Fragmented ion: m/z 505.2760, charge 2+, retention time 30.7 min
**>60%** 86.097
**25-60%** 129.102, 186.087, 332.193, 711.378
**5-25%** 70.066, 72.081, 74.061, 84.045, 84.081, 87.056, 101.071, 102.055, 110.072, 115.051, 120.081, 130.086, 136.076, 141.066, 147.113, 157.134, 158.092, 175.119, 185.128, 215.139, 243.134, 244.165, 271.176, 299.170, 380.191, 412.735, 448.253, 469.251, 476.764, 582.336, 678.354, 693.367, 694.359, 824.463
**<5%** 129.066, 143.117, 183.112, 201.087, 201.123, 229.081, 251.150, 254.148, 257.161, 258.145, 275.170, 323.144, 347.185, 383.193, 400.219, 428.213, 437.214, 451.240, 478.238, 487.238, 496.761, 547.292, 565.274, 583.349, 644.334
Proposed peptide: GGALELHGQK (almost certain)
Chemical formula: C43H72N14O14 | Theoretical neutral mass: 1008.5352 Da | Intensity explained: 79% | Cleavages seen: 9 of 9 | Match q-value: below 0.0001 | Protein: Cell migration-inducing and hyaluronan-binding protein (CEMIP, Q8WUJ3) | Precursor neutral mass: 1008.537 Da | Order not shown by the fragments: none
Fragment matches:
84.045: imm. E-H2O
84.081: imm. K-NH3
86.097: imm. L/I
87.056: a2
101.071: imm. Q
102.055: imm. E
110.072: imm. H
115.051: b2
129.066: internal GA
129.102: y1-H2O
130.086: y1-NH3
147.113: y1
157.134: internal AL-CO
158.092: a3
185.128: internal AL
186.087: b3
215.139: internal LE-CO
243.134: internal LE
251.150: internal LH
257.161: y2-H2O
258.145: y2-NH3
271.176: a4
275.170: y2
299.170: b4
323.144: internal HGQ
332.193: y3
347.185: y6-H2O++
380.191: internal ELH
400.219: a5
412.735: y7++
428.213: b5
437.214: internal ELHG
448.253: y8++
451.240: y4-H2O
469.251: y4
476.764: y9++
496.761: p-NH3++
582.336: y5
678.354: b7
693.367: y6-H2O
711.378: y6
824.463: y7

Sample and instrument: Material from Homo sapiens was analysed. For digestion, trypsin was used. Tandem mass spectra were obtained on Q Exactive Plus by means of HCD fragmentation.